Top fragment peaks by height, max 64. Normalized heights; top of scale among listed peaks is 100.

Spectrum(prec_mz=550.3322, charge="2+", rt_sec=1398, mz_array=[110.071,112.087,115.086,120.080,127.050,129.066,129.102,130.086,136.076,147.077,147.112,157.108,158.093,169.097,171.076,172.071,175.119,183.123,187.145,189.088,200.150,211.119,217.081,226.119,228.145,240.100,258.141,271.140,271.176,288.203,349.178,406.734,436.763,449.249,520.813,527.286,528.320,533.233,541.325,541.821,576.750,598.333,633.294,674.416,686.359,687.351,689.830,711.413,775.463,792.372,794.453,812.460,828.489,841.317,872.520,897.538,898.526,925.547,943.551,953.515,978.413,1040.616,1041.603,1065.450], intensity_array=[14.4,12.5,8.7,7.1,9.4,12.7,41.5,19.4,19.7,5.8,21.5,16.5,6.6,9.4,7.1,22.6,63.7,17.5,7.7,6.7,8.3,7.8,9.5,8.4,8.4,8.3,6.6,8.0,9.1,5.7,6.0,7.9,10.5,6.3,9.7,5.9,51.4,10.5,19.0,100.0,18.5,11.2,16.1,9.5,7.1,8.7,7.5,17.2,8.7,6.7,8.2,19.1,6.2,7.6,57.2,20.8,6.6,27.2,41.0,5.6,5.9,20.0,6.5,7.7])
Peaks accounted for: imm(R-17) = 112.09, y1-18 = 157.11, y1-17 = 158.09, internal-AP = 169.10, y1 = 175.12, a2 = 200.15, b2-17 = 211.12, b2 = 228.15, y2-17 = 271.18, y2 = 288.20, b8(2+) = 406.73, y8(2+) = 436.76, b5 = 527.29, precursor-18(2+) = 541.33, precursor-17(2+) = 541.82, b6 = 598.33, y6 = 674.42, b7 = 711.41, y7 = 775.46, b8-18 = 794.45, b8 = 812.46, y8 = 872.52, b9 = 925.55, y9 = 943.55
Proposed sequence: RAPTTALTLR
Match confidence: confident
Mods: none
Elemental formula: C47H86N16O14
Monoisotopic mass: 1098.6509 Da
Precursor mass error: -1.0 ppm
Intensity explained: 50%
Bond coverage: 9 of 9

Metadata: Species listed for the study: Homo sapiens and Mus musculus. Enzyme used for proteolysis: trypsin. The method of fragmentation was HCD.